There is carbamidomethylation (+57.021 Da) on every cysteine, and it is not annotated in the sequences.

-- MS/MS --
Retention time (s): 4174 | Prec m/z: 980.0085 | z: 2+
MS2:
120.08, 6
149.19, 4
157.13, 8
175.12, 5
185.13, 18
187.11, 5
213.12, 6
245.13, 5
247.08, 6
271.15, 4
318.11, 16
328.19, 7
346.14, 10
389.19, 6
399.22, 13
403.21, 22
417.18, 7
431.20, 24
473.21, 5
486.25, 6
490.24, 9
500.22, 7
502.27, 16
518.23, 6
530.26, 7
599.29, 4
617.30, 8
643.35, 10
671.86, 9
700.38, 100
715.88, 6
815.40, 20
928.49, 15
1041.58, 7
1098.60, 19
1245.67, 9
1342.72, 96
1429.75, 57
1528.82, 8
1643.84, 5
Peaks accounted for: 175.12: y1 +R; 403.21: y3 +PM; 490.24: y4 +S; 700.38: y6 +PL; 815.40: y7 +D; 928.49: y8 +L; 1041.58: y9 +L; 1098.60: y10 +G; 1245.67: y11 +F; 1342.72: y12 +P; 671.86: y12++; 1429.75: y13 +S; 1528.82: y14 +V; 1643.84: y15 +D; 185.13: b2 +LA; 431.20: b4 +MD; 530.26: b5 +V; 617.30: b6 +S; 599.29: b6-H2O; 157.13: a2; 502.27: a5; 187.11: internal VS; 245.13: internal PF; 247.08: internal MD; 318.11: internal AMD; 346.14: internal MDV; 399.22: internal GLLD; 417.18: internal AMDV; 643.35: internal PFGLLD; 120.08: imm(F)
First choice: LAMDVSPFGLLDPLSPMR
Assignment confidence: 99%
Modifications: none
Chemical formula: C88H143N21O25S2
Precursor mass error: +1.0 ppm
Matched intensity: 91%
Backbone bonds with an ion: 14 of 17
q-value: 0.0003

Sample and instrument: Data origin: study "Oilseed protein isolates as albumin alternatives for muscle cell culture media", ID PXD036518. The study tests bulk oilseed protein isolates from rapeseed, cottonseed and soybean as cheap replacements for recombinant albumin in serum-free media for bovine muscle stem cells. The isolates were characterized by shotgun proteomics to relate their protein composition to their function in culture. Sample conditions: organism: Brassica napus; material: rapeseed protein isolate; extract: alkaline extraction, acid precipitation, soluble at pH 7.2, ultrafiltration 3 kDa. The protein sample was treated with trypsin for digestion. The fragmentation method was HCD, and the measurements were made on Orbitrap Exploris 480.